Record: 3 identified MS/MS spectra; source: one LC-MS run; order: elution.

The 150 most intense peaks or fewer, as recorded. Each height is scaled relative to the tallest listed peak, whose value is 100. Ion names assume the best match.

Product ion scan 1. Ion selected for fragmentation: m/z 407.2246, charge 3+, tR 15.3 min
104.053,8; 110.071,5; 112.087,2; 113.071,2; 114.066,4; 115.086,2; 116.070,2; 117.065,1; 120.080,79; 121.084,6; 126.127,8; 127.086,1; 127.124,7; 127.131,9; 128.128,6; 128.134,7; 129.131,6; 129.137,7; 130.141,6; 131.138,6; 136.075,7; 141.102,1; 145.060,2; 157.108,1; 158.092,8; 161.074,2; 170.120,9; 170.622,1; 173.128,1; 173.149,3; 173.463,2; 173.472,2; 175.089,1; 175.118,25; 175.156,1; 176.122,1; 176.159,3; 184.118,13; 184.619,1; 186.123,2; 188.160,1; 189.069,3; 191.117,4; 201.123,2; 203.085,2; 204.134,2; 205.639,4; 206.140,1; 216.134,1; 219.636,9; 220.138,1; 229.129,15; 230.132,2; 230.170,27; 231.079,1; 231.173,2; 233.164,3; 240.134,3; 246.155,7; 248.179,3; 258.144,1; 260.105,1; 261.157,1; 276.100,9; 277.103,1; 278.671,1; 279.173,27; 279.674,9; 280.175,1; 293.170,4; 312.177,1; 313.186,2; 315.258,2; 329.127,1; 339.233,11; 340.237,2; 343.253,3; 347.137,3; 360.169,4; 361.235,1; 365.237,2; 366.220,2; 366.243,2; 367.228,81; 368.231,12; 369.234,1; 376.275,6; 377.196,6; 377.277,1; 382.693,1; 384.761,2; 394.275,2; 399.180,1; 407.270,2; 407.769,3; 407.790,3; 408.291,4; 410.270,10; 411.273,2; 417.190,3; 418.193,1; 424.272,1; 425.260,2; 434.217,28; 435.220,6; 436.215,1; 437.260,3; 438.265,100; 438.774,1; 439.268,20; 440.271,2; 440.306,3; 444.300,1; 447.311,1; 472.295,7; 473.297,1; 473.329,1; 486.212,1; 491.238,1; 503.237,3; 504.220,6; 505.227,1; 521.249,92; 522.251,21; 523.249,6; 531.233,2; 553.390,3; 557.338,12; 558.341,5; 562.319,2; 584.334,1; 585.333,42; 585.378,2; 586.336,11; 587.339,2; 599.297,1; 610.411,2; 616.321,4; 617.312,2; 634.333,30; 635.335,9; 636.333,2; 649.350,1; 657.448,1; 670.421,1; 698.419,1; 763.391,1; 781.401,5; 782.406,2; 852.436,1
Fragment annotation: [(104.053, "immonium M"), (110.071, "immonium H"), (112.087, "immonium R-17"), (117.065, "int(SG-28)"), (120.080, "immonium F"), (121.084, "immonium F M+1"), (126.127, "tag reporter"), (127.124, "tag reporter"), (127.131, "tag reporter"), (128.128, "tag reporter"), (128.134, "tag reporter"), (129.131, "tag reporter"), (129.137, "tag reporter"), (130.141, "tag reporter"), (131.138, "tag reporter"), (145.060, "int(SG)"), (157.108, "y1-18"), (158.092, "y1-17"), (161.074, "int(GM-28)"), (173.128, "int(LS-28)"), (175.089, "int(MA-28)"), (175.118, "y1"), (176.122, "y1 M+1"), (184.118, "b1(2+)"), (184.619, "b1(2+) M+1"), (189.069, "int(GM)"), (201.123, "int(LS)"), (203.085, "int(MA)"), (219.636, "b2(2+)"), (220.138, "b2(2+) M+1"), (229.129, "y2-17"), (230.132, "y2-17 M+1"), (230.170, "whole tag"), (231.173, "whole tag M+1"), (233.164, "int(FL-28)"), (240.134, "int(LSG-18)"), (246.155, "y2"), (258.144, "int(LSG)"), (260.105, "int(GMA)"), (261.157, "int(FL)"), (276.100, "int(SGM)"), (277.103, "int(SGM) M+1"), (293.170, "b3(2+)"), (339.233, "a1"), (340.237, "a1 M+1"), (347.137, "int(SGMA)"), (360.169, "y3-17"), (367.228, "b1"), (368.231, "b1 M+1"), (369.234, "b1 M+2"), (377.196, "y3"), (382.693, "y7-17(2+)"), (410.270, "a2"), (411.273, "a2 M+1"), (417.190, "y4-17"), (418.193, "y4-17 M+1"), (434.217, "y4"), (435.220, "y4 M+1"), (438.265, "b2"), (439.268, "b2 M+1"), (440.271, "b2 M+2"), (503.237, "y5-18"), (504.220, "y5-17"), (505.227, "y5-17 M+1"), (521.249, "y5"), (522.251, "y5 M+1"), (557.338, "a3"), (558.341, "a3 M+1"), (585.333, "b3"), (586.336, "b3 M+1"), (587.339, "b3 M+2"), (616.321, "y6-18"), (617.312, "y6-17"), (634.333, "y6"), (635.335, "y6 M+1"), (636.333, "y6 M+2"), (670.421, "a4"), (698.419, "b4"), (763.391, "y7-18"), (781.401, "y7"), (782.406, "y7 M+1"), (852.436, "y8")]
Possible identities:
* (tmt)-HAFLSGMAR as its M+1 isotope | almost certain
Monoisotopic mass: 1217.6542 Da | Organism: Chaetomium thermophilum | Neutral mass: 1218.652 Da (M+1 peak) | Residues the ladder does not order: none

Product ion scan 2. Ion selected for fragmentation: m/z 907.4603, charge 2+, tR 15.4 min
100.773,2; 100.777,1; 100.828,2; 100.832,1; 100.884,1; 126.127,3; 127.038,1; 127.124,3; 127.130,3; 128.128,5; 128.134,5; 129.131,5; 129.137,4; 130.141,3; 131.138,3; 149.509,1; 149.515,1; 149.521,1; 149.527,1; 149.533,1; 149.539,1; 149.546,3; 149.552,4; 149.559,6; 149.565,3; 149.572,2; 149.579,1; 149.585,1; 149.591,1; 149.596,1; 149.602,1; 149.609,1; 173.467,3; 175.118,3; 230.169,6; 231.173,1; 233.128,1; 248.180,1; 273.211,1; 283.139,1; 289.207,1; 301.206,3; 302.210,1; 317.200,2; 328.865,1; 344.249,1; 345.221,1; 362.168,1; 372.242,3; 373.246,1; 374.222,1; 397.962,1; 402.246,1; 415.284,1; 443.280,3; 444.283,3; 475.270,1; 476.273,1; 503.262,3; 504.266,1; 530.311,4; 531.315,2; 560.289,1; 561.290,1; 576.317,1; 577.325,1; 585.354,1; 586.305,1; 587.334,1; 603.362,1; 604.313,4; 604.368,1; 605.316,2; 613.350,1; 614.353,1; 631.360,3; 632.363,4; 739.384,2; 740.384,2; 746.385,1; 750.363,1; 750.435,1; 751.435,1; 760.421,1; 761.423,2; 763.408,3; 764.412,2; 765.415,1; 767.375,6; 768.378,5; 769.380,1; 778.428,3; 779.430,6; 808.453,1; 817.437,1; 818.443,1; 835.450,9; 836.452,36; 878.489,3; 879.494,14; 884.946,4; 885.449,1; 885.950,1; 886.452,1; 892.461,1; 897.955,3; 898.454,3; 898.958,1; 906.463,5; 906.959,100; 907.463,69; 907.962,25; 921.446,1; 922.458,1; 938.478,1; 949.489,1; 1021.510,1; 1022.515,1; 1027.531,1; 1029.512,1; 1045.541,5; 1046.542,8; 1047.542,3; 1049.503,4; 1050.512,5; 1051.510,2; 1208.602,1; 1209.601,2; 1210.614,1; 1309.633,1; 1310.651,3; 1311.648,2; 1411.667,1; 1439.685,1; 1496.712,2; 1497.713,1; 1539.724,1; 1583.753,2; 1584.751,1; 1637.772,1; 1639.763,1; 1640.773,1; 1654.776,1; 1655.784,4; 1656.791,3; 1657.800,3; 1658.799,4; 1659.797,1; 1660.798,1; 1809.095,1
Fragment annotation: [(126.127, "tag reporter"), (127.124, "tag reporter"), (127.130, "tag reporter"), (128.128, "tag reporter"), (128.134, "tag reporter"), (129.131, "tag reporter"), (129.137, "tag reporter"), (130.141, "tag reporter"), (131.138, "tag reporter"), (175.118, "y1"), (230.169, "whole tag"), (231.173, "whole tag M+1"), (289.207, "a1"), (317.200, "b1"), (345.221, "y3"), (374.222, "b2"), (402.246, "y4"), (475.270, "a3"), (476.273, "a3 M+1"), (503.262, "b3"), (504.266, "b3 M+1"), (576.317, "a4"), (577.325, "a4 M+1"), (586.305, "b4-18"), (604.313, "b4"), (605.316, "b4 M+1"), (739.384, "a5"), (740.384, "a5 M+1"), (746.385, "y7-17"), (763.408, "y7"), (764.412, "y7 M+1"), (765.415, "y7 M+2"), (767.375, "b5"), (768.378, "b5 M+1"), (769.380, "b5 M+2"), (897.955, "parent-17(2+)"), (898.454, "parent-17(2+) M+1"), (898.958, "parent-17(2+) M+2"), (906.463, "parent(2+)"), (906.959, "parent(2+) M+1"), (907.463, "parent(2+) M+2"), (907.962, "parent(2+) M+3"), (921.446, "b7"), (1021.510, "a8"), (1022.515, "a8 M+1"), (1027.531, "y10-18"), (1045.541, "y10"), (1046.542, "y10 M+1"), (1047.542, "y10 M+2"), (1049.503, "b8"), (1050.512, "b8 M+1"), (1051.510, "b8 M+2"), (1208.602, "y11"), (1209.601, "y11 M+1"), (1210.614, "y11 M+2"), (1309.633, "b10"), (1637.772, "b14")]
Possible identities:
* (tmt)-SGETYPGQPYTGAVR as its M+2 isotope | almost certain
Monoisotopic mass: 1810.9053 Da | Organism: Chaetomium thermophilum | Neutral mass: 1812.906 Da (M+2 peak) | Residues the ladder does not order: P6-G7, P9-Y10, A13-V14

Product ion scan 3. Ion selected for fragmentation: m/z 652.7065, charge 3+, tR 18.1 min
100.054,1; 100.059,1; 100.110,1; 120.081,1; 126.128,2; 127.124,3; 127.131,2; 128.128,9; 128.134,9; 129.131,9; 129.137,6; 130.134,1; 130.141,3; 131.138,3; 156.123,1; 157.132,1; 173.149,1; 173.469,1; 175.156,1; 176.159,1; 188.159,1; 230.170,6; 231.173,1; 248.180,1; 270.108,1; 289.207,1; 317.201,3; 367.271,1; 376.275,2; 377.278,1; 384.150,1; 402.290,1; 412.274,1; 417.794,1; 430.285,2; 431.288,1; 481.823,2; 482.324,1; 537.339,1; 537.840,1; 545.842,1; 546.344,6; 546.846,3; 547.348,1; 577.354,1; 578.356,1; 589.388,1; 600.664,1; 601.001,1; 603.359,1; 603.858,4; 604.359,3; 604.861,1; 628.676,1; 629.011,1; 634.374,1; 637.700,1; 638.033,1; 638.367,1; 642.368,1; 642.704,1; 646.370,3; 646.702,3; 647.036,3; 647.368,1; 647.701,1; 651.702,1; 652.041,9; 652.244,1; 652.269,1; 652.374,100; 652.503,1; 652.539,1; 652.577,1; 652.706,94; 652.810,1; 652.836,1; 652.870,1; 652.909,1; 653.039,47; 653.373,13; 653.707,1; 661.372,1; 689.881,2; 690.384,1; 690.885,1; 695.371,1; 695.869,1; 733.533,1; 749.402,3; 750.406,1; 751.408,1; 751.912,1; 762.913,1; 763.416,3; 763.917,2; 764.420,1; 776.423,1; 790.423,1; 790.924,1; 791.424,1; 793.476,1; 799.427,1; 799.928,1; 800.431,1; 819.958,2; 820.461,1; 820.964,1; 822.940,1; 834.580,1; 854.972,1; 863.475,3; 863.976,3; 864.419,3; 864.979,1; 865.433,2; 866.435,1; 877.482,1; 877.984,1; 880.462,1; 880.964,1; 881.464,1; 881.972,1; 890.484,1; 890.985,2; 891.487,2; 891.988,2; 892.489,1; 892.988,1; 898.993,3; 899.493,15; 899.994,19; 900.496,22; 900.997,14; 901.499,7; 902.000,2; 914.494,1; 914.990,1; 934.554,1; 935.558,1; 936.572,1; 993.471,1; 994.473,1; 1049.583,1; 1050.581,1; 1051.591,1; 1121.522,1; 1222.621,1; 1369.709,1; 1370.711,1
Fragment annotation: [(120.081, "immonium F"), (126.128, "tag reporter"), (127.124, "tag reporter"), (127.131, "tag reporter"), (128.128, "tag reporter"), (128.134, "tag reporter"), (129.131, "tag reporter"), (129.137, "tag reporter"), (130.134, "tag reporter"), (130.141, "tag reporter"), (131.138, "tag reporter"), (230.170, "whole tag"), (231.173, "whole tag M+1"), (289.207, "a1"), (317.201, "b1"), (367.271, "y2(2+)"), (376.275, "y1"), (377.278, "y1 M+1"), (402.290, "a2"), (412.274, "b2-18"), (417.794, "y3(2+)"), (430.285, "b2"), (431.288, "b2 M+1"), (481.823, "y4(2+)"), (482.324, "y4(2+) M+1"), (537.339, "y5-18(2+)"), (537.840, "y5-18(2+) M+1"), (546.344, "y5(2+)"), (546.846, "y5(2+) M+1"), (547.348, "y5(2+) M+2"), (577.354, "b3"), (578.356, "b3 M+1"), (603.858, "y6(2+)"), (604.359, "y6(2+) M+1"), (604.861, "y6(2+) M+2"), (634.374, "b4"), (646.370, "parent-18(3+)"), (646.702, "parent-17(3+)"), (647.036, "parent-17(3+) M+1"), (647.368, "parent-17(3+) M+2"), (647.701, "parent-17(3+) M+3"), (652.374, "parent(3+)"), (661.372, "y7(2+)"), (689.881, "y8(2+)"), (690.384, "y8(2+) M+1"), (690.885, "y8(2+) M+2"), (733.533, "y2"), (749.402, "b5"), (750.406, "b5 M+1"), (751.408, "b5 M+2"), (763.416, "y9(2+)"), (763.917, "y9(2+) M+1"), (764.420, "y9(2+) M+2"), (790.423, "b10(2+)"), (790.924, "b10(2+) M+1"), (791.424, "b10(2+) M+2"), (819.958, "y10(2+)"), (820.461, "y10(2+) M+1"), (820.964, "y10(2+) M+2"), (834.580, "y3"), (993.471, "b7"), (994.473, "b7 M+1"), (1121.522, "b8")]
Possible identities:
* (tmt)-SIFGDDEQTK(tmt)K(tmt) as its M+1 isotope | almost certain
Monoisotopic mass: 1954.0980 Da | Organism: Chaetomium thermophilum | Neutral mass: 1955.098 Da (M+1 peak) | Residues the ladder does not order: none

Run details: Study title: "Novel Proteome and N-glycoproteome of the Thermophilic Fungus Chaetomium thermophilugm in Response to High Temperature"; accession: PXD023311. The biological material was derived from Thermochaetoides thermophila. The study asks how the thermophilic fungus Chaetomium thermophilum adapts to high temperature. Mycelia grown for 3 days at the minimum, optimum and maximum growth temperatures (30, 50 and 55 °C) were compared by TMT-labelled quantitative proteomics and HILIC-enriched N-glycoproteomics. Sample conditions: strain: CGMCC 3.17990; material: mycelium; medium: CCM medium; time: 3 days growth; temperature: 30, 50 and 55 °C mixed in one TMT set; fraction: 17. Proteins were subjected to digestion with trypsin. Instrument: Q Exactive Plus (fragmentation by HCD).